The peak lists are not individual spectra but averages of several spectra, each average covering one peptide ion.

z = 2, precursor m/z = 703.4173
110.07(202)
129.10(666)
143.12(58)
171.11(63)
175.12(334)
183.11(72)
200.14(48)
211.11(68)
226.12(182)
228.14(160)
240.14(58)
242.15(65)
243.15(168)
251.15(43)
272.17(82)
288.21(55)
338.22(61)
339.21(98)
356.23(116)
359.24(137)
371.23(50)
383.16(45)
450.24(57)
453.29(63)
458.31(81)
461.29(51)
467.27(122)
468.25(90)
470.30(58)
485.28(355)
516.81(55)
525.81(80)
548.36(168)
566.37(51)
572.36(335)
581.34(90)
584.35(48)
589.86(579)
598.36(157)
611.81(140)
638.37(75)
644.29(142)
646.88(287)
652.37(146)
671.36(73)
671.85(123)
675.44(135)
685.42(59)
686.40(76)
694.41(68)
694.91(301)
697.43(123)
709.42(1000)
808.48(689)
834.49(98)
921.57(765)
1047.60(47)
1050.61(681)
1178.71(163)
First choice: LNKELVHNVALR (99%)
Mods: none
Chemical formula: C62H108N20O17
Monoisotopic mass: 1404.8201 Da
Intensity explained: 75%
Backbone bonds with an ion: 11 of 11
Marked peaks:
y_1: 175.12
y_2: 288.21
y_3: 359.24
y_4: 458.31
y_5: 572.36
y_6: 709.42
y_7: 808.48
y_8: 921.57
y_8++: 461.29
y_9: 1050.61
y_9++: 525.81
y_10: 1178.71
y_10++: 589.86
y_11++: 646.88
b_2: 228.14
b_3: 356.23
b_4: 485.28
b_5: 598.36
b_6: 697.43
b_7: 834.49
b_9: 1047.60
y_9-H2O++: 516.81
y_11-NH3++: 638.37
b_2-NH3: 211.11
b_3-H2O: 338.22
b_3-NH3: 339.21
b_4-H2O: 467.27
b_4-NH3: 468.25
a_2: 200.14
precursor-NH3++: 694.91
int(VA-CO): 143.12
int(VA): 171.11
int(NK): 243.15
int(KEL): 371.23
int(KELV): 470.30
H immonium: 110.07

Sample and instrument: The material is from Escherichia coli. Note that fragmentation was by HCD.